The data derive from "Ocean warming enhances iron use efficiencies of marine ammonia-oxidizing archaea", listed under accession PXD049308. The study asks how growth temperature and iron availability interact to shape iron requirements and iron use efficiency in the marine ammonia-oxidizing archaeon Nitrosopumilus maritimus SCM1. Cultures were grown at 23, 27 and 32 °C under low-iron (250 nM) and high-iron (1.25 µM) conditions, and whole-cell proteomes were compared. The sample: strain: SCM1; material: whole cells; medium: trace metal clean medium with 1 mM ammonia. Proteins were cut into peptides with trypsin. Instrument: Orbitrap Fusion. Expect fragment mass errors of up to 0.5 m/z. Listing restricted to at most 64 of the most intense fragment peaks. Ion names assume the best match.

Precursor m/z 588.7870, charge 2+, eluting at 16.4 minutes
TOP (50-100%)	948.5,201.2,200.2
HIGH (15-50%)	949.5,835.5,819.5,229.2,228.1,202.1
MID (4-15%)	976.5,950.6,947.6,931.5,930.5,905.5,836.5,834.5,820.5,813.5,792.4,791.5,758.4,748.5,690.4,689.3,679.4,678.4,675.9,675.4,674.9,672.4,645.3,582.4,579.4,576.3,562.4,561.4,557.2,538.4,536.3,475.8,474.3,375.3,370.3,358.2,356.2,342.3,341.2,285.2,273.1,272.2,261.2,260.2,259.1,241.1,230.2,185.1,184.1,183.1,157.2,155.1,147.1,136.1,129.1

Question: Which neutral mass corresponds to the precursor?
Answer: It is 1175.559 Da, since (m/z − 1.00728) × 2 gives that value.

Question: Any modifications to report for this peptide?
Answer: No.

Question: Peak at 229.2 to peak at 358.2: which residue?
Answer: The gap comes to 129.0. The residue that fits is glutamate (E), residue mass 129.0.

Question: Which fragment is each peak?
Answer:
201.2: a2
948.5: y8
949.5: y8 M+1
229.2: b2
819.5: y7
690.4: y6
375.3: y3
930.5: y8-H2O
147.1: y1
260.2: y2
561.4: y5
820.5: y7 M+1
129.1: y1-H2O
474.3: y4
358.2: b3
672.4: y6-H2O

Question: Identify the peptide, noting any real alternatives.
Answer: DIEEESVDIK (secure, 99%)

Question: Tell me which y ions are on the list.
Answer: y1, y2, y3, y4, y5, y6, y7 and y8.

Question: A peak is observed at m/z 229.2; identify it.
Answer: m/z 229.2 is labelled b2, which refers to the first 2 residues (DI), charge 1+.

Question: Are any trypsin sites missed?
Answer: The peptide contains none.

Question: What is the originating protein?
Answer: Uncharacterized protein (Nmar_0031, A9A522), residues 75 to 84.